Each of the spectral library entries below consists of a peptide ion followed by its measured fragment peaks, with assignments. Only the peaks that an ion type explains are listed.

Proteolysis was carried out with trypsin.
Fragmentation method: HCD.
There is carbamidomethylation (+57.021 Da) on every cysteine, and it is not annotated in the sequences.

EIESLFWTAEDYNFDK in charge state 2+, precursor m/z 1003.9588
159.091  106 <immonium W>; 199.072  231 <internal ES-H2O>; 201.124  105 <internal SL>; 215.140  539 <a2+>; 217.082  104 <internal ES>
225.124  309 <b2-H2O+>; 243.135  333 <b2+>; 262.142  101 <y2+>; 354.166  164 <b3-H2O+>; 372.183  96 <b3+>
409.207  160 <y3+>; 441.199  520 <b4-H2O+>; 459.213  89 <b4+>; 506.223  109 <y4-NH3+>; 523.253  415 <y4+>
544.297  101 <a5+>; 554.281  258 <b5-H2O+>; 572.288  112 <b5+>; 686.319  460 <y5+>; 801.346  286 <y6+>
930.389  236 <y7+>; 1001.427  447 <y8+>; 1102.465  832 <y9+>; 1288.545  999 <y10+>; 1417.604  143 <y11-H2O+>
1435.623  837 <y11+>; 1635.710  187 <y13+>
Confidence in the match: firm, 99%

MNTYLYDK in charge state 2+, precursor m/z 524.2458
129.103  507 <y1-H2O+>; 130.087  157 <y1-NH3+>; 136.076  999 <immonium Y>; 147.113  416 <y1+>; 229.065  80 <b2-NH3+>
244.131  66 <y2-H2O+>; 246.092  115 <b2+>; 262.140  345 <y2+>; 425.203  334 <y3+>; 538.288  167 <y4+>
701.353  163 <y5+>; 802.403  182 <y6+>; 899.428  99 <y7-NH3+>; 916.438  151 <y7+>
Confidence in the match: firm, 99%